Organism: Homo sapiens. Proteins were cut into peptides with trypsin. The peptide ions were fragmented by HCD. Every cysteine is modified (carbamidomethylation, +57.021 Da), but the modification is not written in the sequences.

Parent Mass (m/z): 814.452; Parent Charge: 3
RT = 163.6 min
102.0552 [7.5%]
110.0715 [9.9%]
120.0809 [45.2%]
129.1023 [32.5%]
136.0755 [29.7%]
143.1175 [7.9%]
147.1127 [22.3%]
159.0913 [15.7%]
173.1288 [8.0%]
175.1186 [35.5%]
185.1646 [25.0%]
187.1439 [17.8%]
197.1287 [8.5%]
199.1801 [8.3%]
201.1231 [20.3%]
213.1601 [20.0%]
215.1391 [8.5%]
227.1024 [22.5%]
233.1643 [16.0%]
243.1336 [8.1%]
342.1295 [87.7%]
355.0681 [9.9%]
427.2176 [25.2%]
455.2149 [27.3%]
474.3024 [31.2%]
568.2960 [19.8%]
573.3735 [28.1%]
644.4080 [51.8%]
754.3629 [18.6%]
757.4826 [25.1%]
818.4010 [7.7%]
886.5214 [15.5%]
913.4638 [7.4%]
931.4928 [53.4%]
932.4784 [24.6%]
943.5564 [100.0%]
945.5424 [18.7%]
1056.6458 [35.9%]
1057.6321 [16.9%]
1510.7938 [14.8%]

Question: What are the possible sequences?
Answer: {"VLDKNM[Oxidation]TIPEDILGEIAVSIVR": "99%"}

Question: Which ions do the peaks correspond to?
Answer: 943.5564 is y9, 342.1295 is int PED, 931.4928 is b8, 644.4080 is y6, 1056.6458 is y10, 175.1186 is y1, 474.3024 is y4, 573.3735 is y5, 455.2149 is int IPED, 757.4826 is y7, 185.1646 is a2, 227.1024 is int PE, 201.1231 is int SI, 213.1601 is b2, 568.2960 is int PEDIL, 187.1439 is int TI-CO, 886.5214 is y8, 197.1287 is int TI-H2O, 215.1391 is int TI, 243.1336 is int EI, 173.1288 is int SI-CO, 818.4010 is b7, 102.0552 is imm. E, 913.4638 is b8-H2O